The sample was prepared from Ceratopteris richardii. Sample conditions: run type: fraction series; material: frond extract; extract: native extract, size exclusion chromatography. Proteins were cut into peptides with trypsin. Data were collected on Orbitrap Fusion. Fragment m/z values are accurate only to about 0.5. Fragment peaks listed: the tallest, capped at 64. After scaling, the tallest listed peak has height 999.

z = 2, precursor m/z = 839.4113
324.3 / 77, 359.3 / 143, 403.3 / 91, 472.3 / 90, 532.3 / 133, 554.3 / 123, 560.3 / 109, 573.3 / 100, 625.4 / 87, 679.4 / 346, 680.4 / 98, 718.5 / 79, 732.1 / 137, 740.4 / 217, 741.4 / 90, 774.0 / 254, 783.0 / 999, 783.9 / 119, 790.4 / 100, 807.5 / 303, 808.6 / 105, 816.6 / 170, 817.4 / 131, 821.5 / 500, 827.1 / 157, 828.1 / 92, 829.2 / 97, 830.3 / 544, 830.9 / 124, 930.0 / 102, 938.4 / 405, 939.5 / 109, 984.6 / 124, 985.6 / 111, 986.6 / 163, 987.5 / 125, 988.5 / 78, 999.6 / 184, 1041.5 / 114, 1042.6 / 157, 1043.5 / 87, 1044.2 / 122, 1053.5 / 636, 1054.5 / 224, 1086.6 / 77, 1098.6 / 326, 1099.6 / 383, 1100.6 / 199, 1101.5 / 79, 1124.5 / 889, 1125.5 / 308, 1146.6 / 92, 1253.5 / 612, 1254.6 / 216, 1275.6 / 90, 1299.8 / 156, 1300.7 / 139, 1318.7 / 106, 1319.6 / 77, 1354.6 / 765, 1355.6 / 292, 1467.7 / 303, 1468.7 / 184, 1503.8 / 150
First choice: LPLTEADMQFELDR
Confidence in the match: 99%
Lower-ranked matches: n/a
Molecular formula: C73H116N18O25S; Matched intensity: 64%; Protein's organism: Ceratopteris richardii; Neutral mass: 1676.808 Da; Order taken from the database: L12-D13
Annotated peaks:
324.3  b(3)+
403.3  y(3)+
532.3  y(4)+
554.3  b(5)+
625.4  b(6)+
679.4  y(5)+
680.4  y(5)+ M+1
740.4  b(7)+
741.4  b(7)+ M+1
783.0  y(13)++
790.4  y(6)-NH3+
807.5  y(6)+
808.6  y(6)+ M+1
830.3  precursor-H2O++
938.4  y(7)+
939.5  y(7)+ M+1
999.6  b(9)+
1053.5  y(8)+
1054.5  y(8)+ M+1
1124.5  y(9)+
1125.5  y(9)+ M+1
1146.6  b(10)+
1253.5  y(10)+
1254.6  y(10)+ M+1
1275.6  b(11)+
1354.6  y(11)+
1355.6  y(11)+ M+1
1467.7  y(12)+
1468.7  y(12)+ M+1
1503.8  b(13)+